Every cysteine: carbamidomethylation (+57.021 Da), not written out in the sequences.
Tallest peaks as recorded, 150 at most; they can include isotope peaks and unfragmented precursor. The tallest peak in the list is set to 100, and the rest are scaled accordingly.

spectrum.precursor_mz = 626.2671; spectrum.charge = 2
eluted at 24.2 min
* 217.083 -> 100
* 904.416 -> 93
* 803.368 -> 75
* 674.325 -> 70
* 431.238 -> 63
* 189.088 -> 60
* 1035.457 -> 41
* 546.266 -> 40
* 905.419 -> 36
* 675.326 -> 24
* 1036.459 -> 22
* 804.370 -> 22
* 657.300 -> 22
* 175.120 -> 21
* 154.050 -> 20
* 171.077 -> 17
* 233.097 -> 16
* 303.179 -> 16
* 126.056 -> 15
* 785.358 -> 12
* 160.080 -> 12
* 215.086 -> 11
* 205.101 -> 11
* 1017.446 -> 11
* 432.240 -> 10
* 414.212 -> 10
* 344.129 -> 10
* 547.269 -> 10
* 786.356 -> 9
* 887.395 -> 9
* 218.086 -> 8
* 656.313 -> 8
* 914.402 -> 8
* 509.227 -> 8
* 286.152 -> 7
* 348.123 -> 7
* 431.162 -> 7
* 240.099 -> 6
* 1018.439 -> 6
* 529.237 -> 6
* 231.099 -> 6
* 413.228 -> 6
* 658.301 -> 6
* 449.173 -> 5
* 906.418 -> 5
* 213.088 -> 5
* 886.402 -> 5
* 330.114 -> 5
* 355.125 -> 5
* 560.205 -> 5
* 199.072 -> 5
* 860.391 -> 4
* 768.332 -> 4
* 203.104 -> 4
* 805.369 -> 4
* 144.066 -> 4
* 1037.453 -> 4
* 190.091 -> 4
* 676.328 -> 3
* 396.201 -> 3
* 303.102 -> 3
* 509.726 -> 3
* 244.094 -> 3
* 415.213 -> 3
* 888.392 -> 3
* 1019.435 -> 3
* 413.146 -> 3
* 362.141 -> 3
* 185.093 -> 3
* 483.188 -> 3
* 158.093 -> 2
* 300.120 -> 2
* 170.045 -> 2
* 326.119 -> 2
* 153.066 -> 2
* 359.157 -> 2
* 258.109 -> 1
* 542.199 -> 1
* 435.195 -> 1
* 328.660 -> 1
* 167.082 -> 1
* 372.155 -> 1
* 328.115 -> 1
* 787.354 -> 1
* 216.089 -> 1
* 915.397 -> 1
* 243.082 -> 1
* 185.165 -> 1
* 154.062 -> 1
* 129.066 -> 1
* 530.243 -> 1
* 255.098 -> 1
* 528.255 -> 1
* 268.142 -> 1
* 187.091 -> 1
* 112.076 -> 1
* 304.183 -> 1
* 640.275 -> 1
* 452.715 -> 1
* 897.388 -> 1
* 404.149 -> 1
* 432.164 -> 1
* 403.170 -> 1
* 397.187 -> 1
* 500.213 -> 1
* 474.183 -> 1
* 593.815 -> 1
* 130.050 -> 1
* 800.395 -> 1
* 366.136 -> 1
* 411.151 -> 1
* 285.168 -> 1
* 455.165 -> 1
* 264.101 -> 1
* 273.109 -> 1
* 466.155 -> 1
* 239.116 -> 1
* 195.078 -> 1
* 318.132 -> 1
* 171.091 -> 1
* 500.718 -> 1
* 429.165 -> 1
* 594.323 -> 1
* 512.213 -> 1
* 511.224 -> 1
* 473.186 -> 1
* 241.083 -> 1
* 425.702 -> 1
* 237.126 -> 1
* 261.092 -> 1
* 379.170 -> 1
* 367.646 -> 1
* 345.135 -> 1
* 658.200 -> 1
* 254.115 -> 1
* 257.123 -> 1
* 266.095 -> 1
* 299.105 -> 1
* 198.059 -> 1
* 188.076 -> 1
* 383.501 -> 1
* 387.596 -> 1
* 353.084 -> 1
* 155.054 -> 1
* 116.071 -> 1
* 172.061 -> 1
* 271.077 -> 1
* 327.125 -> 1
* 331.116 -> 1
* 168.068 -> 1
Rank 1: SEMTEQDQQR
Certainty: 0.99
Close rivals: none
Formula: C47H78N16O22S
Monoisotopic mass: 1250.5197 Da
Mass error: -0.1 ppm
Explained intensity: 85%
Bonds covered: 8 of 9
Taxon: Homo sapiens
Neutral mass: 1250.520 Da
Peak identities:
175.120 y1
303.179 y2
431.238 y3
546.266 y4
674.325 y5
803.368 y6
904.416 y7
452.715 y7(2+)
1035.457 y8
217.083 b2
348.123 b3
449.173 b4
158.093 y1-NH3
285.168 y2-H2O
286.152 y2-NH3
413.228 y3-H2O
414.212 y3-NH3
528.255 y4-H2O
529.237 y4-NH3
656.313 y5-H2O
657.300 y5-NH3
328.660 y5-H2O(2+)
785.358 y6-H2O
886.402 y7-H2O
887.395 y7-NH3
1017.446 y8-H2O
509.227 y8-H2O(2+)
199.072 b2-H2O
330.114 b3-H2O
431.162 b4-H2O
560.205 b5-H2O
189.088 a2
203.104 int TE-CO
205.101 int MT-CO
213.088 int TE-H2O
215.086 int MT-H2O
231.099 int TE
233.097 int MT
240.099 int EQ-H2O
243.082 int EM-H2O
244.094 int QD
258.109 int EQ
261.092 int EM
344.129 int EMT-H2O
359.157 int TEQ
362.141 int EMT
372.155 int QDQ
474.183 int TEQD
500.213 int QDQQ
190.091 a2 M+1
216.089 int MT-H2O M+1
218.086 b2 M+1
304.183 y2 M+1
331.116 b3-H2O M+1
345.135 int EMT-H2O M+1
415.213 y3-NH3 M+1
432.164 b4-H2O M+1
432.240 y3 M+1
509.726 y8-H2O(2+) M+1
530.243 y4-NH3 M+1
547.269 y4 M+1
658.301 y5-NH3 M+1
675.326 y5 M+1
676.328 y5 M+2
786.356 y6-H2O M+1
787.354 y6-H2O M+2
804.370 y6 M+1
805.369 y6 M+2
888.392 y7-NH3 M+1
905.419 y7 M+1
906.418 y7 M+2
1036.459 y8 M+1

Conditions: Derived from Homo sapiens. MS2 fragmentation method: HCD.